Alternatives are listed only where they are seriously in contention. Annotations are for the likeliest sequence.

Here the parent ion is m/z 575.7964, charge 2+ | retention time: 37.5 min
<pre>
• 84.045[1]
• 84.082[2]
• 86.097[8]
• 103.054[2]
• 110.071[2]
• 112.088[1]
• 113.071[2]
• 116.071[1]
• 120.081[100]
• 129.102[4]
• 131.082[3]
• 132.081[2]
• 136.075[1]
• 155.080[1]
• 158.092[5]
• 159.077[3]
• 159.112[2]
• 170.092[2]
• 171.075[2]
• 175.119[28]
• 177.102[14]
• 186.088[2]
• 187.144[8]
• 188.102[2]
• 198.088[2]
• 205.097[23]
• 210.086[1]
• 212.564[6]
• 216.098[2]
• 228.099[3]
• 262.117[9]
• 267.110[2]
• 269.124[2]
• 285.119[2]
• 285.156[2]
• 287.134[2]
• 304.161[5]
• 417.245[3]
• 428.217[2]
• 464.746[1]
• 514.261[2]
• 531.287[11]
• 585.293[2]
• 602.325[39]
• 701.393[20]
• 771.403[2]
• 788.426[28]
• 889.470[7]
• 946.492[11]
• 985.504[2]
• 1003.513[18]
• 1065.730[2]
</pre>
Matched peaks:
175.12 → y1
304.16 → y2
417.25 → y3
531.29 → y4
602.33 → y5
701.39 → y6
788.43 → y7
889.47 → y8
946.49 → y9
1003.51 → y10
205.10 → b2
262.12 → b3
158.09 → y1-17
287.13 → y2-17
514.26 → y4-17
585.29 → y5-17
771.40 → y7-17
464.75 → y9-18(2+)
985.50 → y10-18
177.10 → a2
131.08 → int GT-28
159.08 → int GT
186.09 → int AN
198.09 → int GGT-18
216.10 → int GGT
285.16 → int VAN
84.05 → immonium E-18
86.10 → immonium L/I
112.09 → immonium R-17
120.08 → immonium F
Ranked matches:
- FGGTSVANIER, probability 99%
Modified residues: none
Formula: C49H79N15O17
Error: +0.4 ppm
Explained intensity: 87%
Backbone bonds with an ion: 10 of 10
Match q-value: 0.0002
Protein match: Aspartokinase (SAMN04488557_3642, A0A1I7NUD3)
Residues whose order the peaks leave open: none

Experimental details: The sample was obtained from Hyphomicrobium sp. MC8b. Recorded for this sample: strain: MC8b; material: cells; medium: mineral minimal medium; time: exponential phase; genome: PRJEB40967. Peptides were generated by digestion with trypsin. Recorded on Q Exactive HF.